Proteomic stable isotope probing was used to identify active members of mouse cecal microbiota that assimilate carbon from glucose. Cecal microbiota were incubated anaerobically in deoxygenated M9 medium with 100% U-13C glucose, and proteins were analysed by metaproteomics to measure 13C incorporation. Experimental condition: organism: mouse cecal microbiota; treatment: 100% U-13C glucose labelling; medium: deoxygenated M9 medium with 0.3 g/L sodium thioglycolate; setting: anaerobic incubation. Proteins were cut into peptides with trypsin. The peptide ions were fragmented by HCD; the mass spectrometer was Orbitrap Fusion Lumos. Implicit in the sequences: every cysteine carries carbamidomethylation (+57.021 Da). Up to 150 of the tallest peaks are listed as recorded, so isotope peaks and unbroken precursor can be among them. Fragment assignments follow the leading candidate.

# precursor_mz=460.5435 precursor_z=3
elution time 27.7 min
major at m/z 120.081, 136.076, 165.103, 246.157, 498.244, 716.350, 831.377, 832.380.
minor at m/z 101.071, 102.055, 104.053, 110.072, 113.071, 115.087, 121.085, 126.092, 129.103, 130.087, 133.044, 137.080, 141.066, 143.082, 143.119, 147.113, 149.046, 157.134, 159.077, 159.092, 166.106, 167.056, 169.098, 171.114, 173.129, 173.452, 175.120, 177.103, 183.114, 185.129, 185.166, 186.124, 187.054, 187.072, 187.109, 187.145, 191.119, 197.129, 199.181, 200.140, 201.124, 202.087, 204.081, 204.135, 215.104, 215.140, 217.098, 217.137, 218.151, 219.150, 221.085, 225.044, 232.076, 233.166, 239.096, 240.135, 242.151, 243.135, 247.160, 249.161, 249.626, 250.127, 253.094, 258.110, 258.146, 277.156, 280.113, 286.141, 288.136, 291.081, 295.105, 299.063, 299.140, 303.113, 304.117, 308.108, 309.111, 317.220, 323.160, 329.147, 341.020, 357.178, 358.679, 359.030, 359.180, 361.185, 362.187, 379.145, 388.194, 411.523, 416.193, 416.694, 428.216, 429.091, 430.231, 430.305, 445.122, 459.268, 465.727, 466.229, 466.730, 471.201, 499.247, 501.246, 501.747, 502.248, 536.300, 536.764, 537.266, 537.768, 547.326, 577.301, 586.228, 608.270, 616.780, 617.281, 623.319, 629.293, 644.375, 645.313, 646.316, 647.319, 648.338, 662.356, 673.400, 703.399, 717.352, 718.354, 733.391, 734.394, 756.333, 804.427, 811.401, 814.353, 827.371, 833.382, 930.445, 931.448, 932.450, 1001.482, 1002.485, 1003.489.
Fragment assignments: 120.081 -> Imm-F; 831.377 -> y7; 246.157 -> y2; 498.244 -> y4; 716.350 -> y6; 832.380 -> y7 M+1; 303.113 -> internal CAA; 645.313 -> y5; 465.727 -> y8++; 416.193 -> y7++; 536.764 -> y10++; 204.081 -> internal CA-CO; 308.108 -> b2; 930.445 -> y8; 143.119 -> internal AV-CO; 501.246 -> y9++; 121.085 -> Imm-F M+1; 361.185 -> y3; 232.076 -> internal CA; 175.120 -> y1; 537.266 -> y10++ M+1; 358.679 -> y6++; 249.626 -> y4++; 115.087 -> internal AA-CO; 466.229 -> y8++ M+1; 1001.482 -> y9; 717.352 -> y6 M+1; 286.141 -> internal AVD; 143.082 -> internal AA; 501.747 -> y9++ M+1; 110.072 -> Imm-H; 931.448 -> y8 M+1; 646.316 -> y5 M+1; 280.113 -> a2; 416.694 -> y7++ M+1; 833.382 -> y7 M+2; 357.178 -> internal AAVD; 499.247 -> y4 M+1; 133.044 -> Imm-C(cam); 1002.485 -> y9 M+1; 323.160 -> y5++; 215.104 -> internal VD; 171.114 -> internal AV; 359.180 -> y6++ M+1; 379.145 -> b3; 616.780 -> y11++; 537.768 -> y10++ M+2; 247.160 -> y2 M+1; 242.151 -> internal AAV; 187.109 -> internal VD-CO; 250.127 -> y4++ M+1; 466.730 -> y8++ M+2; 253.094 -> internal HD; 309.111 -> b2 M+1; 304.117 -> internal CAA M+1; 617.281 -> y11++ M+1; 471.201 -> internal DAFH; 932.450 -> y8 M+2; 502.248 -> y9++ M+2; 411.523 -> y11+++; 647.319 -> y5 M+2; 718.354 -> y6 M+2; 814.353 -> y7-NH3; 159.077 -> internal DA-CO; 608.270 -> y11-NH3++; 1003.489 -> y9 M+2; 187.072 -> internal DA; 362.187 -> y3 M+1
Suggested sequence: FCAAVDAFHDAR
Assignment confidence: 99%
Mods: only the fixed ones | Precursor error: -0.1 ppm | Share of listed intensity explained: 64% | Bonds covered: 11 of 11 | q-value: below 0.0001
Further peaks fit a co-eluting peptide: IAADPFVGK (2+, m/z 459.26): 147.113 -> y1; 185.129 -> b2; 204.135 -> y2; 547.326 -> y5; 662.356 -> y6; 733.391 -> y7; 804.427 -> y8